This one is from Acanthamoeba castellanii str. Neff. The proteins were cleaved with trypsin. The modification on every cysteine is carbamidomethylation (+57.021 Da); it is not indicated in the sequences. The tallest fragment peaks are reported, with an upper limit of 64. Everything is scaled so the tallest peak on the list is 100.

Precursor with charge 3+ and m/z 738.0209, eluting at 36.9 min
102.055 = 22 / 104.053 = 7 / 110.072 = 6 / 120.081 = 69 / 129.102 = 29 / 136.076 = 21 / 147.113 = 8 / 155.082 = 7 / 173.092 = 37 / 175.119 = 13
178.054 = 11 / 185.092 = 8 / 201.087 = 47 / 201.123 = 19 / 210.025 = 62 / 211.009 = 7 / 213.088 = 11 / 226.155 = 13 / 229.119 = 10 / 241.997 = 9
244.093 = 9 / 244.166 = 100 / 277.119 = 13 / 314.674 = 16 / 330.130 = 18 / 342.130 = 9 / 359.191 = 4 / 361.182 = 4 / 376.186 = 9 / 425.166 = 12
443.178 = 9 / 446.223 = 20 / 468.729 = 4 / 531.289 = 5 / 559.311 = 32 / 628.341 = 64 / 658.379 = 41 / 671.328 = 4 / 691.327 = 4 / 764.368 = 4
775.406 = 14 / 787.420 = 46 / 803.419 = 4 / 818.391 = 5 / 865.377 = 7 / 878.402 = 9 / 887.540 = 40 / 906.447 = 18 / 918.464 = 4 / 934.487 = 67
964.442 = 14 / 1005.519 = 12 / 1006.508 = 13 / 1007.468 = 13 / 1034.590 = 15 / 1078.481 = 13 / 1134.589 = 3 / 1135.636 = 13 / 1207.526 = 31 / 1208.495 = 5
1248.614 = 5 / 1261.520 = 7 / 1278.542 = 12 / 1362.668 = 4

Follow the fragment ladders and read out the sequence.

The neutral mass of the precursor (m/z 738.0209, 3+) is 2211.041 Da.

y series from the C-terminal end, starting value H2O + H+ (19.018):
y1 147.113: +128.095 = K
y2 244.166: +97.053 = P
y3 359.191: +115.025 = D
y4 446.223: +87.032 = S
y5 559.311: +113.088 = L/I
y6 658.379: +99.068 = V
y7 787.420: +129.041 = E
y8 934.487: +147.067 = F
y9 1005.519: +71.032 = A
y11 1248.614: +243.095 = a gap that could be D + Q, or E + N, or G + W
Gap from the last y ion to MH+: 963.43 = an unassigned stretch

b-ion ladder, read starting at the N-terminus, from a single proton (1.007):
b2 201.087: +200.080 = a gap that could be A + E
b3 330.130: +129.043 = E
b ion 865.377: +535.247 = an unassigned stretch
b ion 964.442: +99.065 = V
b ion 1078.481: +114.039 = N
b ion 1207.526: +129.045 = E

Sequence with mass gaps: (200.080 Da)E(535.247 Da)VNEAFEVLSDPK. Mass does not tell L from I, so L stands for either.

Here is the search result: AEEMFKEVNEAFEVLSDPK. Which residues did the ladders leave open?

Gap 200.080 -> AE (200.080)
Gap 535.247 -> MFKE (535.246)
Its calculated mass is 2211.041 Da, and the precursor gives 2211.041.

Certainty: confident
Labelled peaks: E immonium = 102.055 | M immonium = 104.053 | F immonium = 120.081 | y1-H2O = 129.102 | y1 = 147.113 | a2 = 173.092 | internal DP-CO = 185.092 | b2 = 201.087 | internal LS = 201.123 | internal DP = 213.088 | y2-H2O = 226.155 | internal EV = 229.119 | internal NE = 244.093 | y2 = 244.166 | internal FE = 277.119 | b3 = 330.130 | y3 = 359.191 | internal FEV = 376.186 | y4 = 446.223 | y5 = 559.311 | y6 = 658.379 | y17(3+) = 671.328 | y7 = 787.420 | b7 = 865.377 | y8 = 934.487 | b8 = 964.442 | y9 = 1005.519 | b9 = 1078.481 | b10 = 1207.526 | y11 = 1248.614 | b11-NH3 = 1261.520